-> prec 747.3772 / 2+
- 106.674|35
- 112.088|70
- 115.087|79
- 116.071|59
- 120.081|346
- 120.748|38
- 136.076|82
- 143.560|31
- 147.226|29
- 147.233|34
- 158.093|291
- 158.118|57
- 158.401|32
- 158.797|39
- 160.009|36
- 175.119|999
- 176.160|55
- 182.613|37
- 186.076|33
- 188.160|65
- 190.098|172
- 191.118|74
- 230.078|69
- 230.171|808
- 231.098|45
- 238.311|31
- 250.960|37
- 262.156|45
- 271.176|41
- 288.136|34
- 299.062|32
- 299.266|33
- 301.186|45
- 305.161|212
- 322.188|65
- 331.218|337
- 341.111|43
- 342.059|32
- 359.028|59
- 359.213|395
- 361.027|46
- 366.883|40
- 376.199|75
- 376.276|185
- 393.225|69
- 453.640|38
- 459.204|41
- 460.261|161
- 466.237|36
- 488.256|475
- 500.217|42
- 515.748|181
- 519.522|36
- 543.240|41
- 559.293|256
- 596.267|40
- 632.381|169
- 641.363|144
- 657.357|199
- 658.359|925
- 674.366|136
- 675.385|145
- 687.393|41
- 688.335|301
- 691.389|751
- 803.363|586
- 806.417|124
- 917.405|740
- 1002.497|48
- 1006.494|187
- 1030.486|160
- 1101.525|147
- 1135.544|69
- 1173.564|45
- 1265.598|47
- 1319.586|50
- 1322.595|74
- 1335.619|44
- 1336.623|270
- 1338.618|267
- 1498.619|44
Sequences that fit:
1. (+229.16)-EEAEN(+0.98)NLAAFR - 0.99
Calculated monoisotopic mass: 1492.7361 Da
Bond coverage: 10 of 10
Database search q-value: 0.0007
Protein: Desmin (Des, P31001)
Fragment matches:
y1 175.119
y2 322.188
y3 393.225
y6 691.389
y7 806.417
y9 1006.494
y10 1135.544
b1 359.213
b2 488.256
b3 559.293
b4 688.335
b5 803.363
b6 917.405
b7 1030.486
b8 1101.525
y1-NH3 158.093
y2-NH3 305.161
y3-NH3 376.199
y6-NH3 674.366
a1 331.218
a2 460.261
a7 1002.497
int(N(+0.98)N) 230.078
immonium R-NH3 112.088
immonium F 120.081
cleaved tag 230.171

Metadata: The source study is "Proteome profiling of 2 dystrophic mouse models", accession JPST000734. Organism of origin: Mus musculus. The sample: strain: C57BL/6 background; material: tibialis anterior muscle; health: mixed: healthy and Duchenne muscular dystrophy models; time: 80 weeks of age; multiplexed genotypes: wild type, mdx, mdx52 (3 mice each); fraction: IEF fraction 02. The digest was prepared with trypsin. Instrument: Q Exactive, HCD.